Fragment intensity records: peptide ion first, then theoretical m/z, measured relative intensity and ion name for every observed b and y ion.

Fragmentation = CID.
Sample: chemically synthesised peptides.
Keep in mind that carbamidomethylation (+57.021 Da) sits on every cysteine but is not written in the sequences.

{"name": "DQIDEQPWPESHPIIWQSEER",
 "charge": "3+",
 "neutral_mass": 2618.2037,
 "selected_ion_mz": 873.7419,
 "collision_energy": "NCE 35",
 "peak_list": [[244.093,1,"b2"],[260.622,1,"y4++"],[304.162,1,"y2"],[357.177,3,"b3"],[433.204,1,"y3"],[472.204,2,"b4"],[474.233,1,"y7++"],[520.236,1,"y4"],[579.301,1,"y9++"],[601.246,7,"b5"],[648.295,1,"y5"],[691.347,2,"y11++"],[729.305,13,"b6"],[755.868,1,"y12++"],[804.394,33,"y13++"],[826.358,1,"b7"],[834.374,1,"y6"],[836.884,1,"b14++"],[893.426,1,"b15++"],[897.434,3,"y14++"],[945.960,100,"y15++"],[1009.990,10,"y16++"],[1012.437,7,"b8"],[1050.495,1,"b17++"],[1060.542,1,"y8"],[1074.511,13,"y17++"],[1109.490,1,"b9"],[1132.024,37,"y18++"],[1157.595,1,"y9"],[1158.532,1,"b19++"],[1188.566,29,"y19++"],[1223.053,1,"b20++"],[1238.532,1,"b10"],[1252.596,1,"y20++"],[1294.654,1,"y10"],[1325.564,1,"b11"],[1381.686,1,"y11"],[1462.623,1,"b12"],[1510.729,1,"y12"],[1607.781,1,"y13"],[1890.913,1,"y15"]]}

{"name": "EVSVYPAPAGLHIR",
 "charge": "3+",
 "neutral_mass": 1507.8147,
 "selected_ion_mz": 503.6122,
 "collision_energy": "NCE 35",
 "peak_list": [[175.119,4,"y1"],[213.135,1,"y3++"],[229.118,3,"b2"],[288.203,3,"y2"],[298.187,2,"y5++"],[316.150,2,"b3"],[382.232,2,"y7++"],[415.219,2,"b4"],[417.751,2,"y8++"],[425.262,1,"y3"],[466.277,70,"y9++"],[538.346,1,"y4"],[547.809,100,"y10++"],[578.282,1,"b5"],[595.367,2,"y5"],[597.343,5,"y11++"],[611.317,1,"b12++"],[640.859,25,"y12++"],[666.405,1,"y6"],[667.859,1,"b13++"],[675.335,1,"b6"],[746.372,1,"b7"],[763.457,2,"y7"],[834.494,1,"y8"],[843.425,1,"b8"],[931.547,1,"y9"],[971.483,1,"b10"],[1084.567,1,"b11"],[1221.626,1,"b12"]]}

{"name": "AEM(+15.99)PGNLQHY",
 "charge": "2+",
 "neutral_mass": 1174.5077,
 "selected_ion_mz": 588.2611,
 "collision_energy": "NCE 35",
 "peak_list": [[182.081,4,"y1"],[201.087,4,"b2"],[319.140,4,"y2"],[348.122,15,"b3"],[366.177,1,"y6++"],[414.704,1,"y7++"],[445.175,1,"b4"],[447.199,3,"y3"],[488.221,96,"y8++"],[497.724,100,"b9++"],[502.197,2,"b5"],[560.283,22,"y4"],[616.240,2,"b6"],[674.326,2,"y5"],[729.324,2,"b7"],[731.347,3,"y6"],[828.400,55,"y7"],[857.382,2,"b8"],[975.435,12,"y8"],[994.441,3,"b9"],[1104.478,1,"y9"]]}

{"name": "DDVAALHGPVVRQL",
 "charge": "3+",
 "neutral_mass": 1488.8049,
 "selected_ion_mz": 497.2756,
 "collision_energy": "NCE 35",
 "peak_list": [[231.061,11,"b2"],[258.169,1,"y4++"],[260.160,1,"y2"],[330.130,19,"b3"],[356.229,1,"y6++"],[361.677,1,"b7++"],[384.740,3,"y7++"],[390.188,1,"b8++"],[401.167,7,"b4"],[416.262,1,"y3"],[438.714,1,"b9++"],[453.269,12,"y8++"],[472.204,5,"b5"],[488.248,2,"b10++"],[509.811,21,"y9++"],[515.330,3,"y4"],[537.783,1,"b11++"],[545.330,32,"y10++"],[580.849,100,"y11++"],[585.288,2,"b6"],[614.398,2,"y5"],[615.833,1,"b12++"],[630.383,48,"y12++"],[679.862,3,"b13++"],[687.896,2,"y13++"],[711.451,1,"y6"],[722.347,1,"b7"],[768.473,1,"y7"],[779.368,1,"b8"],[876.421,1,"b9"],[905.532,1,"y8"],[975.489,1,"b10"],[1018.616,1,"y9"],[1074.558,1,"b11"]]}

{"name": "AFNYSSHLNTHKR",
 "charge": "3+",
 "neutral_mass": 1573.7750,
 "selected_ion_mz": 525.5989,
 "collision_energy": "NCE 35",
 "peak_list": [[152.111,1,"y2++"],[175.119,2,"y1"],[219.113,9,"b2"],[220.640,1,"y3++"],[271.164,1,"y4++"],[303.214,1,"y2"],[328.185,1,"y5++"],[333.156,4,"b3"],[384.727,1,"y6++"],[404.175,1,"b7++"],[440.273,2,"y3"],[453.257,14,"y7++"],[460.717,1,"b8++"],[496.219,6,"b4"],[496.773,13,"y8++"],[517.738,9,"b9++"],[540.289,29,"y9++"],[541.320,3,"y4"],[568.262,1,"b10++"],[583.251,1,"b5"],[621.821,43,"y10++"],[636.791,1,"b11++"],[655.363,2,"y5"],[670.283,18,"b6"],[678.842,100,"y11++"],[700.839,4,"b12++"],[752.376,7,"y12++"],[768.448,1,"y6"],[807.342,1,"b7"],[905.506,1,"y7"],[920.426,1,"b8"],[992.538,1,"y8"],[1034.469,1,"b9"],[1079.570,1,"y9"],[1135.517,1,"b10"],[1272.576,1,"b11"]]}

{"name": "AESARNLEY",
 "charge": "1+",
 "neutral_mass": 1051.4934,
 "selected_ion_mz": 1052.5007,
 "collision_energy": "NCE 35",
 "peak_list": [[311.124,1,"y2"],[359.156,1,"b4"],[424.208,1,"y3"],[515.257,15,"b5"],[538.251,1,"y4"],[629.300,11,"b6"],[694.352,4,"y5"],[742.384,11,"b7"],[765.389,7,"y6"],[852.421,100,"y7"],[871.427,69,"b8"],[981.464,1,"y8"]]}

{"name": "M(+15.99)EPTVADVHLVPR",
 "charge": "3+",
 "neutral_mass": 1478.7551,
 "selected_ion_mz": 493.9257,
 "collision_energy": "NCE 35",
 "peak_list": [[175.119,1,"y1"],[186.124,1,"y3++"],[272.172,1,"y2"],[277.085,10,"b2"],[311.195,3,"y5++"],[360.729,21,"y6++"],[371.240,2,"y3"],[374.138,1,"b3"],[418.243,1,"y7++"],[453.761,3,"y8++"],[484.324,5,"y4"],[498.726,1,"b9++"],[503.296,2,"y9++"],[553.819,3,"y10++"],[555.268,1,"b10++"],[574.254,1,"b5"],[602.346,100,"y11++"],[604.803,1,"b11++"],[621.383,1,"y5"],[645.291,1,"b6"],[653.329,1,"b12++"],[666.867,1,"y12++"],[720.452,1,"y6"],[760.318,5,"b7"],[835.478,1,"y7"],[859.387,1,"b8"],[906.516,1,"y8"],[1005.584,1,"y9"],[1106.632,1,"y10"],[1109.530,1,"b10"]]}

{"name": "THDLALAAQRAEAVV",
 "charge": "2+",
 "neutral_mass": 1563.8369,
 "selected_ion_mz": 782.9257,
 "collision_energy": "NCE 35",
 "peak_list": [[239.114,1,"b2"],[288.192,1,"y3"],[354.141,1,"b3"],[397.214,1,"b8++"],[417.234,1,"y4"],[422.238,1,"y8++"],[461.243,1,"b9++"],[467.225,2,"b4"],[488.271,1,"y5"],[514.298,1,"y10++"],[538.262,3,"b5"],[539.294,2,"b10++"],[574.812,2,"b11++"],[606.359,1,"y12++"],[639.333,22,"b12++"],[644.373,2,"y6"],[651.346,4,"b6"],[674.852,69,"b13++"],[722.383,4,"b7"],[724.386,100,"b14++"],[732.402,1,"y14++"],[772.431,1,"y7"],[793.420,1,"b8"],[843.468,6,"y8"],[914.505,5,"y9"],[921.479,2,"b9"],[1027.589,4,"y10"],[1077.580,2,"b10"],[1098.627,2,"y11"],[1148.617,3,"b11"],[1211.711,1,"y12"],[1277.660,2,"b12"],[1326.738,3,"y13"],[1348.697,2,"b13"],[1447.765,1,"b14"]]}

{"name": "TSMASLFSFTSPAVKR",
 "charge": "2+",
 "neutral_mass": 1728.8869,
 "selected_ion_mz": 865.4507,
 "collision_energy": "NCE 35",
 "peak_list": [[303.214,5,"y2"],[320.127,1,"b3"],[391.165,2,"b4"],[402.282,3,"y3"],[453.264,1,"y8++"],[473.319,2,"y4"],[478.197,2,"b5"],[496.780,1,"y9++"],[570.314,35,"y10++"],[570.372,35,"y5"],[591.281,4,"b6"],[626.856,4,"y11++"],[657.404,39,"y6"],[670.372,12,"y12++"],[705.891,15,"y13++"],[738.349,4,"b7"],[758.452,52,"y7"],[771.411,15,"y14++"],[778.395,1,"b15++"],[814.927,3,"y15++"],[825.381,4,"b8"],[905.520,42,"y8"],[972.450,2,"b9"],[992.552,100,"y9"],[1073.497,3,"b10"],[1139.621,100,"y10"],[1160.529,2,"b11"],[1252.705,20,"y11"],[1257.582,1,"b12"],[1328.619,1,"b13"],[1339.737,18,"y12"],[1410.774,6,"y13"],[1427.688,2,"b14"],[1541.814,1,"y14"],[1555.782,2,"b15"],[1628.846,1,"y15"]]}

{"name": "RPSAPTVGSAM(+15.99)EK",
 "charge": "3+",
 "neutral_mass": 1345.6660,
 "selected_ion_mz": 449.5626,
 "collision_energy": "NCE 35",
 "peak_list": [[147.113,1,"y1"],[171.100,1,"b3++"],[212.099,1,"y3++"],[254.161,2,"b2"],[255.145,3,"b5++"],[276.155,2,"y2"],[291.134,5,"y5++"],[305.669,11,"b6++"],[319.644,29,"y6++"],[341.193,11,"b3"],[355.203,52,"b7++"],[369.179,20,"y7++"],[383.714,50,"b8++"],[412.230,10,"b4"],[419.702,1,"y8++"],[423.191,9,"y3"],[427.230,24,"b9++"],[462.749,4,"b10++"],[468.229,4,"y9++"],[494.228,13,"y4"],[503.747,1,"y10++"],[509.283,1,"b5"],[536.266,3,"b11++"],[547.263,2,"y11++"],[581.260,27,"y5"],[595.790,1,"y12++"],[600.788,3,"b12++"],[610.331,28,"b6"],[638.281,100,"y6"],[709.399,16,"b7"],[737.350,6,"y7"],[766.421,2,"b8"],[838.398,1,"y8"],[853.453,1,"b9"]]}